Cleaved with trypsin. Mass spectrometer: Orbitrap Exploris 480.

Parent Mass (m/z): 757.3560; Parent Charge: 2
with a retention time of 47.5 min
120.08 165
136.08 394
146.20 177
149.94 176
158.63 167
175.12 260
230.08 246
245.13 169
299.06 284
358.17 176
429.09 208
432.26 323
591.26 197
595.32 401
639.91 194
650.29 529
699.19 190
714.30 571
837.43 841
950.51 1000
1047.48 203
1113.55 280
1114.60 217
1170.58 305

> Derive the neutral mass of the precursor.
Mass (neutral) 1512.697 Da, computed as (m/z − 1.00728) × 2.

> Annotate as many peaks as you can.
175.12 [y1] | 432.26 [y4] | 595.32 [y5] | 837.43 [y7] | 950.51 [y8] | 1113.55 [y9] | 1170.58 [y10] | 230.08 [b2] | 245.13 [y2-NH3] | 136.08 [imm. Y]

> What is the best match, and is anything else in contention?
DNNGYLNQYGLSR (0.99)

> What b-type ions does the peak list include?
b2.

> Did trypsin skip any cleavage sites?
No missed cleavages.

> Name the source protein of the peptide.
DNA, SC111 (AO090701000824, Q2U7I7, Aspergillus oryzae), residues 109 to 121.